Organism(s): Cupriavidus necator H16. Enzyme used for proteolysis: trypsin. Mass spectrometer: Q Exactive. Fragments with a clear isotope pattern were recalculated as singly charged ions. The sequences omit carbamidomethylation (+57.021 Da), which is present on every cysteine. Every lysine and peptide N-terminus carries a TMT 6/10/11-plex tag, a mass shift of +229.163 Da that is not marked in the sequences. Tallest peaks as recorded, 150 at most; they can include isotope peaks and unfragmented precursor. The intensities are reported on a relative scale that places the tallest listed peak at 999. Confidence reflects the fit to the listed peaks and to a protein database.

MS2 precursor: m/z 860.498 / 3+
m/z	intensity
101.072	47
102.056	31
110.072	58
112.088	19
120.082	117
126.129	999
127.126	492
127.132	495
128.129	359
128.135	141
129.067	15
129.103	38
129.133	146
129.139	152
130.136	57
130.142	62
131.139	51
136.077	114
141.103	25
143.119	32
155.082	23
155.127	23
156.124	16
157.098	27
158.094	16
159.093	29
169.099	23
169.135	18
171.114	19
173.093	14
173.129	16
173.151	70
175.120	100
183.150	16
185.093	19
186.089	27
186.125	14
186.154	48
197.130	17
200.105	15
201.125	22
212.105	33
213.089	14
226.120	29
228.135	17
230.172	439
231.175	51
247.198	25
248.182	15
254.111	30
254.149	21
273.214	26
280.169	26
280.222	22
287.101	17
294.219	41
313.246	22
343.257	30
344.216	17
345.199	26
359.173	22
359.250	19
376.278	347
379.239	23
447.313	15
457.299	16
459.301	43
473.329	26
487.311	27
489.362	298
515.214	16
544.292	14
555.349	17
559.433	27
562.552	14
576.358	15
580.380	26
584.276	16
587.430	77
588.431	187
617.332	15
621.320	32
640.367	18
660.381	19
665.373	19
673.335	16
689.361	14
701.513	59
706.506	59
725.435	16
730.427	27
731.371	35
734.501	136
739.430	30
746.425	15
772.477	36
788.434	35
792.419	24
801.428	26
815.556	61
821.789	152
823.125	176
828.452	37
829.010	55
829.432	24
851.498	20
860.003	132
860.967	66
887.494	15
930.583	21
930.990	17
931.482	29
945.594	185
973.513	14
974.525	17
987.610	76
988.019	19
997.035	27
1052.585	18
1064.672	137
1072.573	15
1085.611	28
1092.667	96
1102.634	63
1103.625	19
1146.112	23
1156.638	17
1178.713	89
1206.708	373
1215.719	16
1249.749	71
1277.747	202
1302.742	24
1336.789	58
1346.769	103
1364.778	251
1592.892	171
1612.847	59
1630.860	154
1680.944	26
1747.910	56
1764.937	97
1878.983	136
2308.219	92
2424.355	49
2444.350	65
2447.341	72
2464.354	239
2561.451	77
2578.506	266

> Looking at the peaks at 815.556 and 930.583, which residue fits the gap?
Subtraction gives 115.027, which matches the residue mass of aspartate (D) (115.027).

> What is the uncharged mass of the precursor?
A neutral mass of 2578.472 Da follows from (m/z − 1.00728) × 3.

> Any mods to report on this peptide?
No modification to report.

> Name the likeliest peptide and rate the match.
KFPNFNASLDGDNLVLK - 99%

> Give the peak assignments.
120.082 F immonium, 126.129 reporter, 127.126 reporter, 127.132 reporter, 128.129 reporter, 128.135 reporter, 129.133 reporter, 129.139 reporter, 130.136 reporter, 130.142 reporter, 131.139 reporter, 158.094 int NA-CO, 173.129 int SL-CO, 186.089 int NA, 201.125 int SL, 212.105 int PN, 228.135 int NL, 230.172 intact tag, 231.175 intact tag iso1, 287.101 int GDN, 294.219 b1^2, 359.173 int FPN, 359.250 y1-NH3, 376.278 y1, 489.362 y2, 559.433 a1, 587.430 b1, 588.431 y3, 701.513 y4, 706.506 a2, 730.427 b9-H2O^2, 734.501 b2, 739.430 b9^2, 788.434 b10-NH3^2, 815.556 y5, 930.583 y6, 930.990 b13-H2O^2, 931.482 b13-NH3^2, 945.594 b4, 987.610 y7, 988.019 b14-NH3^2, 997.035 y16^2, 1064.672 a5, 1085.611 y8-NH3, 1092.667 b5, 1102.634 y8, 1178.713 a6, 1206.708 b6, 1215.719 y9, 1249.749 a7, 1277.747 b7, 1302.742 y10, 1336.789 a8, 1346.769 b8-H2O, 1364.778 b8, 1592.892 b10, 1747.910 b12-NH3, 1764.937 b12, 1878.983 b13

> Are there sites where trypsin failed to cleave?
The sequence shows 1: after K1.